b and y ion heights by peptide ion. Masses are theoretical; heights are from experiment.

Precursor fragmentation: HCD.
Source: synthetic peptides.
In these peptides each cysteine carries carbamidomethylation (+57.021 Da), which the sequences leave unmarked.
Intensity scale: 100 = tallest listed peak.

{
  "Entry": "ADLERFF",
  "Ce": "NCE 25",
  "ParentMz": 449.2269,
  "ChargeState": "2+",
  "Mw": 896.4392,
  "mass_to_charge": [166.086, 187.071, 300.155, 313.155, 356.195, 413.708, 429.198, 469.256, 585.299, 598.298, 711.382, 732.367, 826.409],
  "intensity": [14, 35, 6, 4, 30, 2, 1, 25, 7, 71, 100, 9, 39],
  "ann": ["y1", "b2", "b3", "y2", "y5^2", "y6^2", "b4", "y3", "b5", "y4", "y5", "b6", "y6"]
}

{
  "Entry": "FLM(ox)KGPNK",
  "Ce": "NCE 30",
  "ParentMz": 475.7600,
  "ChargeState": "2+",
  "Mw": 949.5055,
  "mass_to_charge": [147.113, 261.156, 345.686, 358.208, 402.226, 408.195, 415.230, 543.325, 690.364, 803.444],
  "intensity": [28, 45, 25, 9, 58, 15, 52, 36, 100, 22],
  "ann": ["y1", "y2", "b6^2", "y3", "y7^2", "b3", "y4", "y5", "b6", "y7"]
}

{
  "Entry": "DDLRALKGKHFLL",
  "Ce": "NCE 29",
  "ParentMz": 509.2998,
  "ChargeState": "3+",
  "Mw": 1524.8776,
  "mass_to_charge": [132.102, 231.061, 245.186, 286.145, 357.719, 392.254, 421.766, 499.293, 500.246, 529.313, 567.823, 571.283, 591.877, 641.357, 648.419, 684.367, 697.899, 705.933, 714.430, 812.462, 842.525, 997.579],
  "intensity": [54, 14, 43, 6, 11, 3, 9, 20, 11, 9, 40, 23, 9, 100, 14, 49, 94, 3, 31, 11, 11, 3],
  "ann": ["y1", "b2", "y2", "b5^2", "y6^2", "y3", "y7^2", "b9^2", "b4", "y4", "b10^2", "b5", "y10^2", "b11^2", "y11^2", "b6", "b12^2", "y12^2", "y6", "b7", "y7", "b9"]
}

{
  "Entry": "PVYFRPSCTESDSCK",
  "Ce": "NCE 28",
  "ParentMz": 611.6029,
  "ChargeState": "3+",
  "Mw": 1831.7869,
  "mass_to_charge": [147.113, 197.128, 307.143, 360.192, 394.175, 596.234, 663.774, 720.317, 725.277, 737.308, 818.840, 826.325, 868.374, 1170.440],
  "intensity": [3, 15, 2, 2, 6, 3, 2, 2, 1, 13, 100, 1, 29, 2],
  "ann": ["y1", "b2", "y2", "b3", "y3", "y5", "y11^2", "b12^2", "y6", "y12^2", "y13^2", "y7", "y14^2", "y10"]
}

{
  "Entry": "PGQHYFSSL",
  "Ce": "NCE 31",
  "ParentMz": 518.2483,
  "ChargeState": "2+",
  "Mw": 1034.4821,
  "mass_to_charge": [110.071, 132.102, 219.134, 283.140, 292.135, 306.166, 365.669, 409.185, 420.199, 452.701, 583.262, 730.331, 817.363, 904.395, 938.437],
  "intensity": [15, 76, 100, 39, 38, 10, 41, 44, 82, 15, 82, 38, 34, 20, 12],
  "ann": ["H immonium", "y1", "y2", "b3", "b5^2", "y3", "b6^2", "b7^2", "b4", "b8^2", "b5", "b6", "b7", "b8", "y8"]
}

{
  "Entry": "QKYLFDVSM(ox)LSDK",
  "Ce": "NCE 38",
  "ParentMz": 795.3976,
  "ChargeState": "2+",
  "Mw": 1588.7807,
  "mass_to_charge": [147.113, 257.161, 262.140, 349.172, 420.224, 462.256, 533.308, 609.291, 696.323, 795.404, 910.419, 1057.487, 1170.571, 1333.634],
  "intensity": [61, 28, 47, 100, 77, 72, 11, 21, 40, 40, 26, 32, 18, 16],
  "ann": ["y1", "b2", "y2", "y3", "b3", "y4", "b4", "y5", "y6", "b6", "y8", "y9", "y10", "y11"]
}

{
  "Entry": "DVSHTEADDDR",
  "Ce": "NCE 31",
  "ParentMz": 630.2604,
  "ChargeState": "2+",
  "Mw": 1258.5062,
  "mass_to_charge": [175.119, 215.103, 290.146, 405.173, 439.194, 479.697, 523.213, 540.241, 591.237, 720.279, 821.327, 958.386, 970.375, 1045.418],
  "intensity": [32, 14, 87, 20, 20, 67, 100, 13, 27, 41, 91, 21, 27, 30],
  "ann": ["y1", "b2", "y2", "y3", "b4", "y8^2", "y9^2", "b5", "y5", "y6", "y7", "y8", "b9", "y9"]
}

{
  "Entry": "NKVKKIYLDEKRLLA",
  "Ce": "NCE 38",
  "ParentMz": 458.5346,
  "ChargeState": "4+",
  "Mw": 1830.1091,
  "mass_to_charge": [203.139, 243.145, 299.705, 300.713, 316.223, 342.214, 365.235, 422.748, 437.779, 470.309, 472.324, 479.290, 497.308, 505.972, 551.835, 560.822, 573.029, 598.404, 600.419, 617.364, 681.411, 729.462, 745.459, 844.489, 957.573, 1120.636, 1233.720],
  "intensity": [24, 43, 9, 22, 3, 52, 84, 29, 7, 7, 66, 43, 5, 12, 10, 62, 7, 7, 66, 21, 24, 50, 19, 100, 45, 31, 14],
  "ann": ["y2", "b2", "b5^2", "y5^2", "y3", "b3", "y6^2", "y7^2", "b7^2", "b4", "y4", "y8^2", "y12^3", "b12^3", "b9^2", "y9^2", "y14^3", "b5", "y5", "y10^2", "y11^2", "y6", "y12^2", "y7", "y8", "y9", "y10"]
}

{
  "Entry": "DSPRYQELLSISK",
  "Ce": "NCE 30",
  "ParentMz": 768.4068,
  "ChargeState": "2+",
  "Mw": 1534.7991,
  "mass_to_charge": [147.113, 203.066, 234.145, 347.229, 434.261, 438.696, 456.220, 495.238, 547.345, 551.780, 595.296, 660.429, 667.377, 695.354, 710.893, 747.342, 789.472, 876.385, 989.469, 1080.594, 1102.553, 1189.585, 1302.669, 1389.701],
  "intensity": [21, 2, 75, 16, 30, 7, 3, 17, 9, 8, 13, 6, 11, 4, 100, 4, 3, 18, 24, 2, 26, 30, 26, 11],
  "ann": ["y1", "b2", "y2", "y3", "y4", "b7^2", "b4", "b8^2", "y5", "b9^2", "b10^2", "y6", "y11^2", "b12^2", "y12^2", "b6", "y7", "b7", "b8", "y9", "b9", "b10", "b11", "b12"]
}

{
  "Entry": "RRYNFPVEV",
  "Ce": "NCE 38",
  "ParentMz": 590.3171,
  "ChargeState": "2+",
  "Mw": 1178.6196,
  "mass_to_charge": [118.086, 247.129, 295.662, 313.210, 369.196, 417.722, 443.250, 467.256, 476.273, 531.778, 590.316, 737.384, 834.437, 933.505, 1062.548],
  "intensity": [9, 5, 13, 5, 12, 74, 9, 25, 12, 28, 100, 9, 3, 4, 2],
  "ann": ["y1", "y2", "b4^2", "b2", "b5^2", "b6^2", "y4", "b7^2", "b3", "b8^2", "b4", "b5", "b6", "b7", "b8"]
}

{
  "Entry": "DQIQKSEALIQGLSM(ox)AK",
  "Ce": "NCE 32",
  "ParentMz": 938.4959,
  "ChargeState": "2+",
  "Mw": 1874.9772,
  "mass_to_charge": [147.113, 218.150, 244.093, 357.177, 365.185, 452.217, 485.235, 563.809, 565.301, 613.330, 622.323, 656.349, 696.382, 700.362, 750.381, 760.411, 816.953, 829.405, 863.466, 880.982, 900.442, 976.550, 1013.526, 1047.587, 1126.610, 1176.629, 1254.669, 1263.661, 1311.690, 1391.756, 1424.774, 1519.815],
  "intensity": [5, 8, 100, 29, 7, 18, 8, 1, 4, 3, 20, 2, 6, 7, 12, 2, 3, 4, 13, 3, 5, 6, 6, 8, 6, 6, 2, 19, 2, 8, 1, 4],
  "ann": ["y1", "y2", "b2", "b3", "y3", "y4", "b4", "b10^2", "y5", "b5", "y6", "b12^2", "y13^2", "b6", "y7", "y14^2", "y15^2", "b7", "y8", "y16^2", "b8", "y9", "b9", "y10", "b10", "y11", "b11", "y12", "b12", "y13", "b13", "y14"]
}

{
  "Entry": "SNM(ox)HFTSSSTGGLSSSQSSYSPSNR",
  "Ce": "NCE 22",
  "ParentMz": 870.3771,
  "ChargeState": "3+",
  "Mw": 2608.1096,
  "mass_to_charge": [175.119, 289.162, 473.247, 556.752, 560.279, 605.743, 643.784, 662.285, 705.801, 723.342, 734.293, 749.317, 810.374, 856.863, 897.406, 900.379, 908.357, 1025.465, 1068.942, 1096.436, 1112.497, 1199.529, 1210.479, 1286.561, 1323.563],
  "intensity": [5, 4, 100, 6, 72, 12, 13, 20, 14, 33, 10, 6, 38, 22, 55, 21, 5, 31, 20, 6, 17, 16, 9, 17, 10],
  "ann": ["y1", "y2", "y4", "y10^2", "y5", "b12^2", "y12^2", "b13^2", "b14^2", "y6", "b6", "b15^2", "y7", "b17^2", "y8", "b18^2", "b8", "y9", "b21^2", "b10", "y10", "y11", "b12", "y12", "b13"]
}

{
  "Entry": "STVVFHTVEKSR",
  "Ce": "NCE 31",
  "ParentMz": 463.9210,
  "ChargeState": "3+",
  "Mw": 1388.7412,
  "mass_to_charge": [175.119, 189.087, 262.151, 288.155, 360.206, 390.246, 428.735, 502.270, 519.289, 534.292, 551.804, 601.338, 618.357, 651.862, 719.405, 856.464, 1003.532],
  "intensity": [10, 35, 6, 2, 2, 15, 77, 77, 26, 2, 79, 74, 37, 9, 100, 39, 24],
  "ann": ["y1", "b2", "y2", "b3", "y6^2", "y3", "y7^2", "y8^2", "y4", "b5", "y9^2", "y10^2", "y5", "y11^2", "y6", "y7", "y8"]
}

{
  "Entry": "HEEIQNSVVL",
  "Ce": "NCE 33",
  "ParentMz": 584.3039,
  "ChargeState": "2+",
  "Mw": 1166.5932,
  "mass_to_charge": [132.102, 231.170, 267.109, 319.151, 376.172, 396.151, 419.688, 509.235, 637.294, 751.337, 838.369, 937.437, 1036.506],
  "intensity": [34, 79, 16, 22, 24, 28, 49, 71, 100, 59, 93, 69, 13],
  "ann": ["y1", "y2", "b2", "b5^2", "b6^2", "b3", "b7^2", "b4", "b5", "b6", "b7", "b8", "b9"]
}